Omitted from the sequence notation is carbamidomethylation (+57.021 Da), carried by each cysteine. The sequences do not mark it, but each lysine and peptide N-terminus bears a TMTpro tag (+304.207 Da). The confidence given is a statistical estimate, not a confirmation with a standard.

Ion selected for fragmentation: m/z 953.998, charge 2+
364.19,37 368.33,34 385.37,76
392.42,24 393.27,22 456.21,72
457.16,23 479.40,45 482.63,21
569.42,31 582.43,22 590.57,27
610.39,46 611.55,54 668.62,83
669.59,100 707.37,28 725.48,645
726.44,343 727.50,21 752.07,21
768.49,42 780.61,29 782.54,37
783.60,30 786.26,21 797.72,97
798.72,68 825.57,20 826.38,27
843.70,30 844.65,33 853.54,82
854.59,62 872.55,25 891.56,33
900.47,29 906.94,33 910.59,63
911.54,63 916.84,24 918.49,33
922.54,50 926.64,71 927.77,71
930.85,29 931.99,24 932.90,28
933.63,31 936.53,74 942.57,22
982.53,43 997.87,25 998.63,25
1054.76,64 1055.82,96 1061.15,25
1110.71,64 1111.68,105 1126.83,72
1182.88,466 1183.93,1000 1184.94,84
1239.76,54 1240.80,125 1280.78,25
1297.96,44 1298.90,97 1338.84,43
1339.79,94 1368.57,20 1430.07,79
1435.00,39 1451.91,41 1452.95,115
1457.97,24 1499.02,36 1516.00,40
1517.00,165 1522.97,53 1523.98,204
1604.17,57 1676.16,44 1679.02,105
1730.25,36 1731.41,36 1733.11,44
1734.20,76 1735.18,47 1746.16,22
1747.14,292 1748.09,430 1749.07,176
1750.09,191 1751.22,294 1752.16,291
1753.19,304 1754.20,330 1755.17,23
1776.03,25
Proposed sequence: SSMDGAGAEEVLAPLR, very high, 99%
Modifications: only the fixed ones; Calculated monoisotopic mass: 1905.9791 Da; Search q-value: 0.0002; Protein's organism: Homo sapiens
Peak labels: 368.33 y3-NH3, 385.37 y3, 392.42 b1, 479.40 b2, 569.42 y5, 582.43 a3, 610.39 b3, 668.62 y6, 707.37 b4-H2O, 725.48 b4, 726.44 b4 isotope, 780.61 y7-NH3, 782.54 b5, 797.72 y7, 825.57 a6, 853.54 b6, 910.59 b7, 926.64 y8, 997.87 y9, 1054.76 y10, 1110.71 b9, 1182.88 y12, 1239.76 b10, 1280.78 y13-NH3, 1297.96 y13, 1338.84 b11, 1451.91 b12, 1516.00 y15, 1522.97 b13, 1733.11 b15

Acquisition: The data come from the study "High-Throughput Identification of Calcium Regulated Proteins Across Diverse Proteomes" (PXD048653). The biological source of the sample is Homo sapiens. HEK293T lysate mixed with EGTA, CaCl2, MgCl2 or both, heated 42-62 °C, soluble fraction collected; reduced, alkylated, SP3 cleanup, LysC/trypsin digestion, TMTpro labelling, fractionation; Orbitrap Eclipse LC-MS/MS. Sample conditions: strain: HEK293T; material: cell lysate, soluble fraction after heating; treatment: thermal gradient 42-62 °C (PISA). The proteins underwent trypsin digestion. Note that the data were acquired on Orbitrap Eclipse with CID fragmentation. MS2 resolution: low (0.5 m/z tolerance).